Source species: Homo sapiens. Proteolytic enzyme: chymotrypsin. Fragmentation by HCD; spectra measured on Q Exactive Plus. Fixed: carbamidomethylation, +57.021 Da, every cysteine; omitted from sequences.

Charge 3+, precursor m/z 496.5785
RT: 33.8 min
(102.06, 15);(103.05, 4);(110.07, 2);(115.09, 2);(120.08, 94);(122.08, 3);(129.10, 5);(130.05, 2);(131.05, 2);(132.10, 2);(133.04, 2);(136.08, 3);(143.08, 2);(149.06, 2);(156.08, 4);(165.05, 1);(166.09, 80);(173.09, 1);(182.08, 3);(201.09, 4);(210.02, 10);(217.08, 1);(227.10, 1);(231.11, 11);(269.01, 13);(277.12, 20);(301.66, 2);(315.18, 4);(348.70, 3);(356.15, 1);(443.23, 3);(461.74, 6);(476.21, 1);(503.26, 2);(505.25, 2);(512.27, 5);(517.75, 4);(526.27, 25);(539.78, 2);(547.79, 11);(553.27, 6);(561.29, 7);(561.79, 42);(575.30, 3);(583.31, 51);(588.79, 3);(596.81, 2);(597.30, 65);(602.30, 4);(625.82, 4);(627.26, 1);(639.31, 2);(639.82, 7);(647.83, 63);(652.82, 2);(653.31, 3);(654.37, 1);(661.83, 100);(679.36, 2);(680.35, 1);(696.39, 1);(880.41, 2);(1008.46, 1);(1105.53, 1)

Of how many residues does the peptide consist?
It has 13 residues.

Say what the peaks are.
166.09 [y_1], 315.18 [b_3], 696.39 [b_6], 348.70 [b_6++], 461.74 [b_8++], 526.27 [b_9++], 561.79 [b_10++], 597.30 [b_11++], 661.83 [b_12++], 277.12 [y_2-H2O], 679.36 [b_6-NH3], 517.75 [b_9-NH3++], 1105.53 [b_10-NH3], 553.27 [b_10-NH3++], 588.79 [b_11-NH3++], 652.82 [b_12-H2O++], 653.31 [b_12-NH3++], 115.09 [internal AA-CO], 143.08 [internal AA], 173.09 [internal EA-CO], 201.09 [internal EA], 227.10 [internal PE], 356.15 [internal PEE], 627.26 [internal PEEAAE], 102.06 [Imm-E], 120.08 [Imm-F]

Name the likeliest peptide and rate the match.
TGRQPRPEEAAEF (confidence 99%)

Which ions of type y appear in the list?
y1.